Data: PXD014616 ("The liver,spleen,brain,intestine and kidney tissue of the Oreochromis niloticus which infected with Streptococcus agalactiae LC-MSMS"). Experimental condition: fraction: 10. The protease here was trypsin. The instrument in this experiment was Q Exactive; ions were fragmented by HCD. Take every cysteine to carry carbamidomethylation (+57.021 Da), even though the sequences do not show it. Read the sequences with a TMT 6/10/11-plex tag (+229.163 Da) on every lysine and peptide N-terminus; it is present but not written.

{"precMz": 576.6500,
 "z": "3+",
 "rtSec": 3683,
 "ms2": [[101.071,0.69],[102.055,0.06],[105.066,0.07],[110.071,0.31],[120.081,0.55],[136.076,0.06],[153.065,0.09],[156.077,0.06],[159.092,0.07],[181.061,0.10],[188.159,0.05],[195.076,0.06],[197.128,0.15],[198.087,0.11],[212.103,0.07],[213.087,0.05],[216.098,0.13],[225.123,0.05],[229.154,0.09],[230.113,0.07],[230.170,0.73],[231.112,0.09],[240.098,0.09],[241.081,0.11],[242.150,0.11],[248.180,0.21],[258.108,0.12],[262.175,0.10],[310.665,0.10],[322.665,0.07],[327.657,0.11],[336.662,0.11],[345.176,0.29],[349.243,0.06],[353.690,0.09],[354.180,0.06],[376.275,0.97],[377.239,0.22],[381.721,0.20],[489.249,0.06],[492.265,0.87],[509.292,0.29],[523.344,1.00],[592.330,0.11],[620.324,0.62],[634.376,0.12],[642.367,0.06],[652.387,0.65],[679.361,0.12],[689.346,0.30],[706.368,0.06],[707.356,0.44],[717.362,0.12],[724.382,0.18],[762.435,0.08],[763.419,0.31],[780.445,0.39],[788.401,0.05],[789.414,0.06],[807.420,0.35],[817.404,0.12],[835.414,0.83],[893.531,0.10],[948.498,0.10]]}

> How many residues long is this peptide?
Peptide length = 10 residues.

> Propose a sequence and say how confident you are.
FDQSQIQEFK (high, 99%)

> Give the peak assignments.
101.071: imm(Q) | 102.055: imm(E) | 120.081: imm(F) | 198.087: internal-QS-H2O | 216.098: internal-QS | 230.113: internal-QE-CO | 230.170: tag ion | 240.098: internal-QE-H2O | 242.150: internal-QI | 258.108: internal-QE | 262.175: y2^2 | 349.243: a1 | 376.275: y1 | 377.239: b1 | 381.721: y4-H2O^2 | 492.265: b2 | 523.344: y2 | 592.330: a3 | 620.324: b3 | 634.376: y3-H2O | 652.387: y3 | 679.361: a4 | 689.346: b4-H2O | 707.356: b4 | 762.435: y4-H2O | 763.419: y4-NH3 | 780.445: y4 | 807.420: a5 | 817.404: b5-H2O | 835.414: b5 | 893.531: y5 | 948.498: b6